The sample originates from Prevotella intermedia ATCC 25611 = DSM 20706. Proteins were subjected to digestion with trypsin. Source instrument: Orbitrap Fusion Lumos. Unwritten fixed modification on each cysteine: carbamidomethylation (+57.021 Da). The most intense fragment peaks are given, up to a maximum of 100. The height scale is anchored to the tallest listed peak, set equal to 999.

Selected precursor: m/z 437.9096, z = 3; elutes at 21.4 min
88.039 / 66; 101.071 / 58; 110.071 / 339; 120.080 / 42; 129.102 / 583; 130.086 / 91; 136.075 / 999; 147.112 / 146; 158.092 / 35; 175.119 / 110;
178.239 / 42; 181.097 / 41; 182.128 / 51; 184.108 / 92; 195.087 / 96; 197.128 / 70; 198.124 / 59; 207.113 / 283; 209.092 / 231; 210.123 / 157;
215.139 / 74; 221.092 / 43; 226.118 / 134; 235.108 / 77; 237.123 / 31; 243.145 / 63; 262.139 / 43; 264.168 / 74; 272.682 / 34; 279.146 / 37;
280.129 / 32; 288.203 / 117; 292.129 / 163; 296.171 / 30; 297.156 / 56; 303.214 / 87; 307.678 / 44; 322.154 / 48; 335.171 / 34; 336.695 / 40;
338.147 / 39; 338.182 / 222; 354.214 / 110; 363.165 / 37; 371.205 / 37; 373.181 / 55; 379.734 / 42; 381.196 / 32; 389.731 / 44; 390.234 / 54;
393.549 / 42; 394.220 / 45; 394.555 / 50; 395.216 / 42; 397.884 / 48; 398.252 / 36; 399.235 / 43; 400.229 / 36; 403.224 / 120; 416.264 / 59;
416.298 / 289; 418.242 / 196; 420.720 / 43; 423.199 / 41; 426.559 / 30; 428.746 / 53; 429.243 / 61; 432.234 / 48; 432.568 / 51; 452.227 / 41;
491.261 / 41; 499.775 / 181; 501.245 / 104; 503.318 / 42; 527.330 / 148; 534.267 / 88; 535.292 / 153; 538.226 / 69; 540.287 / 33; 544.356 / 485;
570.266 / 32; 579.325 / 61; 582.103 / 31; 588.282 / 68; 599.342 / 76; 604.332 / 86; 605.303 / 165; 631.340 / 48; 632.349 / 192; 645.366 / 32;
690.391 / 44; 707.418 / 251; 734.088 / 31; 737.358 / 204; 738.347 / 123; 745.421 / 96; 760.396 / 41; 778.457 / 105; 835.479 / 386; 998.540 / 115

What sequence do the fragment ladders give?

The precursor has m/z 437.9096 and charge 3+, which gives a neutral mass of 1310.707 Da.

y ladder from the C-terminus, baseline water + proton = 19.018:
y1 147.112: +128.094 = K
y2 303.214: +156.102 = R
y3 416.298: +113.084 = L/I
y4 544.356: +128.058 = Q
y5 707.418: +163.062 = Y
y6 778.457: +71.039 = A
y7 835.479: +57.022 = G
y8 998.540: +163.061 = Y
What is left from the last y ion to MH+: 313.17 = residues left unassigned

b series read N-terminus first; origin at a proton (1.007):
b2 243.145: +242.138 = a gap that may be E + L/I, or K + N (this step gives no order)
b? 534.267: +291.122 = a gap that may be Q + Y (this step gives no order)
b? 605.303: +71.036 = A

Across the two ladders, b 243.145 to the complement of y 998.540: 71.04 = A

Sequence with mass gaps: [gap 242.138]AYGAYQLRK. Each L may be isoleucine.

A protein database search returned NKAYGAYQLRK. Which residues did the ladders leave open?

242.138: NK, 242.138 by calculation
Peptide mass: 1310.710 Da (calculated).

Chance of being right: 99%
Peak identities: 101.071: immonium Q; 129.102: y1-18; 130.086: y1-17; 136.075: immonium Y; 147.112: y1; 207.113: internal-AY-28; 221.092: internal-YG; 226.118: b2-17; 235.108: internal-AY; 243.145: b2; 264.168: y4-17^2; 272.682: y4^2; 292.129: internal-YQ; 296.171: b3-18; 297.156: b3-17; 303.214: y2; 354.214: y5^2; 363.165: internal-AYQ; 389.731: y6^2; 398.252: internal-QLR; 416.298: y3; 418.242: y7^2; 432.234: parent-17^3; 432.568: parent-17^3 iso1; 491.261: y8-17^2; 499.775: y8^2; 527.330: y4-17; 534.267: b5; 535.292: y9^2; 544.356: y4; 588.282: b6-17; 599.342: y10^2; 605.303: b6; 690.391: y5-17; 707.418: y5; 778.457: y6; 835.479: y7; 998.540: y8